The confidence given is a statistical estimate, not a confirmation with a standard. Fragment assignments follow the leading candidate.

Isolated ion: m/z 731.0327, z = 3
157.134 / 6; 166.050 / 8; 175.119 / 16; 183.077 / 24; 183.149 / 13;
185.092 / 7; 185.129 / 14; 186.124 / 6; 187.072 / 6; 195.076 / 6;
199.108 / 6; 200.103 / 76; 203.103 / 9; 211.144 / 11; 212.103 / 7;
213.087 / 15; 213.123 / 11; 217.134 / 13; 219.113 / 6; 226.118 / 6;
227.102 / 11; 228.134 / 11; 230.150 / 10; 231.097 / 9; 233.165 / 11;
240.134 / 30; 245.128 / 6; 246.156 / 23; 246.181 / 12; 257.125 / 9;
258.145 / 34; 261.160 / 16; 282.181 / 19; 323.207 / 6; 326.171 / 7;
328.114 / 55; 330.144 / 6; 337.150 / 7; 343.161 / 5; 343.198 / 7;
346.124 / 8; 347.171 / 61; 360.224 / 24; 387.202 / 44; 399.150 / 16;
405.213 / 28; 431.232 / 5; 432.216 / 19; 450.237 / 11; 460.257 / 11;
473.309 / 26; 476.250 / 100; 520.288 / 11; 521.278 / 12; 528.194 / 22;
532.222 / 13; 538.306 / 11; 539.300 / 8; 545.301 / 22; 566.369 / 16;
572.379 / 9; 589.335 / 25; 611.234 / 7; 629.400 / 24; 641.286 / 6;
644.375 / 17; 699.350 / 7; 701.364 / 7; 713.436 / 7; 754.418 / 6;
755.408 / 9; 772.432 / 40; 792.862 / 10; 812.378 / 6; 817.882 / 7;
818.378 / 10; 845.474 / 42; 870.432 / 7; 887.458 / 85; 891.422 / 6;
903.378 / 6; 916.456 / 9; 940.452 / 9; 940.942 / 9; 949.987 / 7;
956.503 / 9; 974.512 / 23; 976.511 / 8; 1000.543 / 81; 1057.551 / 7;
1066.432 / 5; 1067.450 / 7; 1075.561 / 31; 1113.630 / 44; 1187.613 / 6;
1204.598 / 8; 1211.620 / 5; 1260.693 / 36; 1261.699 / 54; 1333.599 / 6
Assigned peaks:
y2 +VK: 246.181
y3 +N: 360.224
y4 +L: 473.309
y5 +V: 572.379
y6 +G: 629.400
y8 +DT: 845.474
y9 +E: 974.512
y10 +T: 1075.561
y11 +E: 1204.598
b2 +(+57.02)-VT: 258.145
b3 +F: 405.213
b4 +A: 476.250
b5 +L: 589.335
y3-NH3: 343.198
y9-H2O: 956.503
y10-H2O: 1057.551
b2-H2O: 240.134
b3-H2O: 387.202
a2: 230.150
internal ALP: 282.181
internal LPD: 326.171
internal PDD: 328.114
internal TED: 346.124
internal PDDA: 399.150
internal PDDAE: 528.194
Candidates, best first: {"(+57.02)-VTFALPDDAETEDTGVLNVK": "75%"}
Neutral mass: 2190.076 Da

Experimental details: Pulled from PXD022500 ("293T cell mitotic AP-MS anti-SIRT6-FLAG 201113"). organism=Homo sapiens. Conditions of this sample: strain: HEK293T; material: cells; treatment: paclitaxel (mitotic arrest); time: mitosis; medium: DMEM with 10% fetal bovine serum; extract: anti-FLAG immunoprecipitation, in-gel digest. Cleavage enzyme: trypsin. Mass spectrometer Q Exactive HF, fragmentation HCD.